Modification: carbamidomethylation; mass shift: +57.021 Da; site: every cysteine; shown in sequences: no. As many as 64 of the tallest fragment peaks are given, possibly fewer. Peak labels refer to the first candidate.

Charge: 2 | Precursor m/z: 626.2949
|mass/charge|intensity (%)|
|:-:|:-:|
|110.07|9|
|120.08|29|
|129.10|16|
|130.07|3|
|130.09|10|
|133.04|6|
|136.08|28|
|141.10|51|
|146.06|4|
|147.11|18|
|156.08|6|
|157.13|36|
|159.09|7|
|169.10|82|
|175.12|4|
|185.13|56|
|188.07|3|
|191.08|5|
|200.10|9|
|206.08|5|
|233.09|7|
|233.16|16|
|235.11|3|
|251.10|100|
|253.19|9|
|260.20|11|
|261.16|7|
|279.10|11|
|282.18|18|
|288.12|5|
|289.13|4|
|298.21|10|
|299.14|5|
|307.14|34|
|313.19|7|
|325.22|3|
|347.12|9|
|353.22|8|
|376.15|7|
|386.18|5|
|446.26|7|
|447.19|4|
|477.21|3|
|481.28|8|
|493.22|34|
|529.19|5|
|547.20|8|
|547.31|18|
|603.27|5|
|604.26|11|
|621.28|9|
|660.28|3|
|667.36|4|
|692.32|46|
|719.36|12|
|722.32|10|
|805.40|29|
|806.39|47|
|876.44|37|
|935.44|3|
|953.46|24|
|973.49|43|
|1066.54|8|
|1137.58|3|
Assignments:
mz,ion
147.11,y1
307.14,y2
493.22,y3
621.28,y4
692.32,y5
805.40,y6
876.44,y7
973.49,y8
279.10,b2
376.15,b3
447.19,b4
129.10,y1-18
130.09,y1-17
289.13,y2-18
603.27,y4-18
604.26,y4-17
251.10,a2
141.10,internal PA-28
157.13,internal AI-28
169.10,internal PA
185.13,internal AI
200.10,internal AQ
282.18,internal PAI
313.19,internal IAQ
347.12,internal WC
353.22,internal PAIA
386.18,internal AQW
481.28,internal PAIAQ
667.36,internal PAIAQW
133.04,imm C(cam)
136.08,imm Y
159.09,imm W
Sequences that fit:
  DYPAIAQWCK - 0.99
Formula: C57H82N14O16S | Precursor error: -0.1 ppm | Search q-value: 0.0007

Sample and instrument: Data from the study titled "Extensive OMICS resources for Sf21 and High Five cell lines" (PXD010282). The study's record names Spodoptera frugiperda and Trichoplusia ni. The sample: strain: Sf21; material: cells; extract: tryptic peptides, high pH reversed-phase prefractionated; method: MaxQuant Andromeda peak list, HCD FTMS. The digest was prepared with trypsin. Fragment peaks have been charge-reduced to 1+ wherever their charge could be determined.